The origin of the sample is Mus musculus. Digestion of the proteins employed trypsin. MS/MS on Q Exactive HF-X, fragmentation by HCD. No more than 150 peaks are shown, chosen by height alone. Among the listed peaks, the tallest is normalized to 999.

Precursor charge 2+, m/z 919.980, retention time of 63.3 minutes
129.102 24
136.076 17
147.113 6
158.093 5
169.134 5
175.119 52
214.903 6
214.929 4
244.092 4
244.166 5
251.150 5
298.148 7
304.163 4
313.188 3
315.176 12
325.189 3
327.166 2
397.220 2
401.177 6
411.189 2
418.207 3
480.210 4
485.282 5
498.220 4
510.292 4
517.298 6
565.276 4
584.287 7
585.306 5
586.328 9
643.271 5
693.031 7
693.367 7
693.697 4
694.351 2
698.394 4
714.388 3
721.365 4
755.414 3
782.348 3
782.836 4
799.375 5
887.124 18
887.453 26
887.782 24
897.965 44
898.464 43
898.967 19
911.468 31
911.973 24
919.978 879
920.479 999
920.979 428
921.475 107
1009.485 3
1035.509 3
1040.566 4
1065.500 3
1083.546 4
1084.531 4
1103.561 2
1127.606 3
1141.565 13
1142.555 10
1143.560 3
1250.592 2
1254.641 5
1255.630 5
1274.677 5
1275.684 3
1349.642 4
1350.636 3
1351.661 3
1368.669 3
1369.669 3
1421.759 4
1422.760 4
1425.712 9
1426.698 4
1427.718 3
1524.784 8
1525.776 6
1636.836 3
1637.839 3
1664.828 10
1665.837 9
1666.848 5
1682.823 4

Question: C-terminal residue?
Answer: Arginine (R).

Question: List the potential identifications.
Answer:
1) TGRVGNLGLATSFFNER	99%

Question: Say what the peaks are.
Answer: 175.119 y1 +R, 304.163 y2 +E, 418.207 y3 +N, 565.276 y4 +F, 799.375 y6 +SF, 1084.531 y9 +LAT, 1141.565 y10 +G, 1254.641 y11 +L, 1368.669 y12 +N, 1425.712 y13 +G, 1524.784 y14 +V, 315.176 b3 +TGR, 585.306 b6 +VGN, 698.394 b7 +L, 755.414 b8 +G, 1040.566 b11 +LAT, 1127.606 b12 +S, 1274.677 b13 +F, 1421.759 b14 +F, 1664.828 b16 +NE, 158.093 y1-NH3, 401.177 y3-NH3, 782.348 y6-NH3, 1351.661 y12-NH3, 298.148 b3-NH3, 397.220 b4-NH3, 1636.836 a16, 911.468 precursor-NH3^2+, 919.978 precursor^2+, 244.092 internal-NE, 911.973 precursor-NH3^2+ iso1, 920.479 precursor^2+ iso1, 920.979 precursor^2+ iso2, 921.475 precursor^2+ iso3, 1275.684 b13 iso1, 1369.669 y12 iso1, 1422.760 b14 iso1, 1525.776 y14 iso1, 1637.839 a16 iso1, 1665.837 b16 iso1, 1666.848 b16 iso2

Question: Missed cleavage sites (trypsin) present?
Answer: 1 skipped, after R3.